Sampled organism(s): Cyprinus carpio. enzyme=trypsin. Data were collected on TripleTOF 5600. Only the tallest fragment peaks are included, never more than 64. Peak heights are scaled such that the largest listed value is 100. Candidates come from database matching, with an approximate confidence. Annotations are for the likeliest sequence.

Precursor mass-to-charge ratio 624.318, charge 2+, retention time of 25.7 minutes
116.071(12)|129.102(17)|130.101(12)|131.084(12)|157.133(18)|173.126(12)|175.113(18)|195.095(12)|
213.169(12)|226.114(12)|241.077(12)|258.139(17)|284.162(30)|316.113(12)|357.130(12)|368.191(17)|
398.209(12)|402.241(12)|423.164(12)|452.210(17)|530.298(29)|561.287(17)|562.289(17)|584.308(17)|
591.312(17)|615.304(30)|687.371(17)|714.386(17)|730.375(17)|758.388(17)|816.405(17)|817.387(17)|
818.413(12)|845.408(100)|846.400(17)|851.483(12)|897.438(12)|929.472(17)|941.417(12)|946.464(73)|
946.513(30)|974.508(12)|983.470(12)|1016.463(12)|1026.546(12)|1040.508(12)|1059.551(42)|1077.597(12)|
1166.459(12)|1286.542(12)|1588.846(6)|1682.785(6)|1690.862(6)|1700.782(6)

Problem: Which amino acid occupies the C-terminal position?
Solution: Arginine (R).

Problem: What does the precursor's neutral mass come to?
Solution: 1246.621 Da [(m/z − 1.00728) × 2].

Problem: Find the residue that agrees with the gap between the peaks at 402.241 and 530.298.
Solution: Gap: 128.057 | Match: glutamine (Q) | Residue mass: 128.059

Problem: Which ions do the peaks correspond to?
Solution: 845.408 is y_7, 946.464 is y_8, 1059.551 is y_9, 284.162 is b_3-H2O, 615.304 is parent-H2O²⁺, 530.298 is y_4, 730.375 is y_6, 846.400 is b_8, 402.241 is y_3, 316.113 is int DAE

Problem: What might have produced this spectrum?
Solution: STITDAEQNLR - near certain

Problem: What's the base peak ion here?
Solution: What appears at m/z 845.408 is y_7, namely the last 7 residues (DAEQNLR), charge 1+.